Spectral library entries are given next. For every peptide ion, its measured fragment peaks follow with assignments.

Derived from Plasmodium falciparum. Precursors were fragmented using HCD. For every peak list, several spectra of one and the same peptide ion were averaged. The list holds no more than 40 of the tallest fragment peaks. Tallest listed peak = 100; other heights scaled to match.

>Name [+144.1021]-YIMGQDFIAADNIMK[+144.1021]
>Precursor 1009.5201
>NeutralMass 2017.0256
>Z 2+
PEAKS
| 110.072 | 22 |
| 129.102 | 8 |
| 136.076 | 16 | immonium Y
| 145.108 | 56 | tag ion
| 175.119 | 21 |
| 183.149 | 6 |
| 200.140 | 6 | int NI-CO
| 211.144 | 6 |
| 212.103 | 8 |
| 215.139 | 6 |
| 228.134 | 9 | int NI
| 228.184 | 8 |
| 244.093 | 6 | int QD
| 280.179 | 18 | a1
| 291.216 | 85 | y1
| 301.115 | 10 | int GQD
| 301.199 | 6 |
| 308.173 | 100 | b1
| 393.264 | 15 | a2
| 420.255 | 8 |
| 421.258 | 75 | b2
| 422.257 | 77 | y2
| 524.303 | 13 | a3
| 535.341 | 18 | y3
| 552.298 | 35 | b3
| 609.320 | 19 | b4
| 626.346 | 11 |
| 649.385 | 54 | y4
| 737.378 | 17 | b5
| 764.412 | 24 | y5
| 835.452 | 31 | y6
| 852.406 | 56 | b6
| 906.486 | 44 | y7
| 971.482 | 10 | a7
| 999.474 | 31 | b7
| 1019.569 | 15 | y8
| 1112.562 | 11 | b8
| 1166.637 | 16 | y9
| 1281.658 | 14 | y10
| 1466.745 | 15 | y12
Conf.: 99%